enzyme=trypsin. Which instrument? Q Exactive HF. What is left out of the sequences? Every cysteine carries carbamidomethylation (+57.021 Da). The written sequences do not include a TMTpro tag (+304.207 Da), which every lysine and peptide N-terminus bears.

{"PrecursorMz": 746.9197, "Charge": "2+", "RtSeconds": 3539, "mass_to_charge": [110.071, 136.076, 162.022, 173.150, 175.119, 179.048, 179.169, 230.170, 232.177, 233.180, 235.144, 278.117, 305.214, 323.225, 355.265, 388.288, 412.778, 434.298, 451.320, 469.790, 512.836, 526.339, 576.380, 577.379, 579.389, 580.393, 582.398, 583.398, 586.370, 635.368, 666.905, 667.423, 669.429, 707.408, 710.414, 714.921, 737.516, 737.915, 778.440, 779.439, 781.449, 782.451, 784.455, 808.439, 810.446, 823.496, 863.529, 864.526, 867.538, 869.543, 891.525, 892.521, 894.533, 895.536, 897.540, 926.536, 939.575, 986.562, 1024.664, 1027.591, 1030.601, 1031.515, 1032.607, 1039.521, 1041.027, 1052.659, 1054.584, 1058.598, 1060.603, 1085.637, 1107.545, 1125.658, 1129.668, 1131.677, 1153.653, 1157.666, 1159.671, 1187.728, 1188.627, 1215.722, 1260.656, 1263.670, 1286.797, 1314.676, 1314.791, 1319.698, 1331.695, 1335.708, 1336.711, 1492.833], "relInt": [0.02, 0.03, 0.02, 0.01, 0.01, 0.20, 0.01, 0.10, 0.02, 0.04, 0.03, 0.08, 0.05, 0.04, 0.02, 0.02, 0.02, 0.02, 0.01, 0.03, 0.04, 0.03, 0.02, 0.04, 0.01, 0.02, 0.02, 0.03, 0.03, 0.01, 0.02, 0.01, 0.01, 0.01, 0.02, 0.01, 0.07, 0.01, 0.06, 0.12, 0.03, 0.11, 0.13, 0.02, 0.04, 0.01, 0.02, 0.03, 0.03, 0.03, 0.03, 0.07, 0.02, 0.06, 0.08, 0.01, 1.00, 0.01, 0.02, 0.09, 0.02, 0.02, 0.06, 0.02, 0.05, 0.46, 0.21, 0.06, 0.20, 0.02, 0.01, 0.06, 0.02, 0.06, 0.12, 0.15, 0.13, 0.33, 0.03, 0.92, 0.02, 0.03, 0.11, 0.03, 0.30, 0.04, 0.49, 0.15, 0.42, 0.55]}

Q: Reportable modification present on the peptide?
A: No, nothing to report.

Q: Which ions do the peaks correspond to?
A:
- y1 +C, 179.05
- y2 +V, 278.12
- b1 +K, 737.52
- b3 +SD, 939.58
- b4 +I, 1052.66
- b5 +Y, 1215.72
- b6 +V, 1314.79
- a4, 1024.66
- a5, 1187.73
- a6, 1286.80
- prec-H2O^2+, 737.92
- prec, 1492.83
- imm(Y), 136.08
- tag ion, 305.21

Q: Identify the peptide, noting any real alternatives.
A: KSDIYVC [high, 85%]

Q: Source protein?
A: Rab GDP dissociation inhibitor alpha (Gdi1, P50398), residues 329 to 335 (shared; other genes: 1).

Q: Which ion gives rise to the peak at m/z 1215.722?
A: That's b5 at m/z 1215.722, in other words the first 5 residues (KSDIY), charge 1+.

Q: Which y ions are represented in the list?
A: y1 and y2.

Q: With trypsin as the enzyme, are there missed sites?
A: Missed sites: 1, after K1.